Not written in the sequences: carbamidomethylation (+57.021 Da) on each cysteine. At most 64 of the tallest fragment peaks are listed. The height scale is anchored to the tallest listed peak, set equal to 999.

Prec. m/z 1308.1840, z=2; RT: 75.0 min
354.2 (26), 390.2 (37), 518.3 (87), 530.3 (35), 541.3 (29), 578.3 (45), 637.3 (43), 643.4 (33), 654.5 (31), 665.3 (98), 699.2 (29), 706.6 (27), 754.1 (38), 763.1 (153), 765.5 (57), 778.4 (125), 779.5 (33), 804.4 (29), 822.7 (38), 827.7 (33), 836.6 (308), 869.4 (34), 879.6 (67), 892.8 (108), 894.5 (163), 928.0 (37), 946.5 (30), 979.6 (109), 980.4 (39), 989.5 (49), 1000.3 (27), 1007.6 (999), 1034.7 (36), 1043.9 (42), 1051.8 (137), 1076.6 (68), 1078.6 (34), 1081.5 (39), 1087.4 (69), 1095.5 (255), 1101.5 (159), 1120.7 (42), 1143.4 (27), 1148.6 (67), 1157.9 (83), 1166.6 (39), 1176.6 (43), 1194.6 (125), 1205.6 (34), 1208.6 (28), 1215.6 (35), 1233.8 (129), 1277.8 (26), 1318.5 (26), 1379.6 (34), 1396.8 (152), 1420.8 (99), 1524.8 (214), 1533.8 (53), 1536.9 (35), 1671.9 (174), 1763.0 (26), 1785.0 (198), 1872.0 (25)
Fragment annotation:
- 1007.6: b10
- 836.6: b15^2
- 1524.8: b14
- 1785.0: b16
- 1671.9: b15
- 894.5: b9
- 763.1: b14^2
- 1396.8: b13
- 1051.8: b19^2
- 1233.8: b12
- 979.6: a10
- 1157.9: b21^2
- 1076.6: a11
- 765.5: b8
- 989.5: b10-H2O
- 1215.6: b12-H2O
- 354.2: b4
- 1872.0: b17
Proposed peptides:
- KGPAPSNLEIPEYQFISDDVILLG (near certain)
Modified residues: none | Formula: C120H187N27O38 | Calculated monoisotopic mass: 2614.3530 Da | Precursor mass error: +0.2 ppm | Intensity explained: 56% | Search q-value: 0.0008 | Source protein: Cytochrome b-c1 complex subunit Rieske, mitochondrial (UQCRFS1, A0A6J0V2W8) | Taxon: Pogona vitticeps | Precursor neutral mass: 2614.353 Da | Residues the ladder does not order: K1-A4, P5-L8, P11-E12, V20-I21, L22-G24

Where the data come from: Species of origin: Pogona vitticeps. Digestion protease: trypsin. The peptides were measured on Orbitrap Fusion Lumos. Low-resolution MS/MS; allow 0.5 m/z on fragment masses.